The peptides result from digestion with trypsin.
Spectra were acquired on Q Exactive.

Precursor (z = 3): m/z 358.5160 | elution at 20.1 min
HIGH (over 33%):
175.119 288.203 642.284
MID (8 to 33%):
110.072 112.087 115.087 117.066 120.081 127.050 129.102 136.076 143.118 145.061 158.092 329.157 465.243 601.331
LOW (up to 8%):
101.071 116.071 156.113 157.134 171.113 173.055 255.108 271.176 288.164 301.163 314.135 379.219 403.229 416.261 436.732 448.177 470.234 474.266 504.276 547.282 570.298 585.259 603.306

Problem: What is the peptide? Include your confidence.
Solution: GSGDRPTDIR (almost certain)

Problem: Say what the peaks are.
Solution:
imm R-NH3	112.087
a2	117.066
b2-H2O	127.050
b2	145.061
y1-NH3	158.092
int(GD)	173.055
y1	175.119
y2-NH3	271.176
y2	288.203
int(PTD)	314.135
int(GDR)	329.157
y6++	379.219
y3	403.229
y7++	436.732
y8++	465.243
int(DRPT)	470.234
y4	504.276
y5	601.331

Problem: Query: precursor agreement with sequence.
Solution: With a calculated m/z of 358.5160, the error comes to 0.0 ppm.

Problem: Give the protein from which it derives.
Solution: Exonuclease RecJ (Synpcc7942_0517, Q31QX0), residues 287 to 296.

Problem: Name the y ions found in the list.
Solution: y1, y2, y3, y4, y5, y6, y7 and y8.

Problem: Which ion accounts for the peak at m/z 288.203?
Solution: m/z 288.203 is due to y2, that is, the last 2 residues (IR), charge 1+.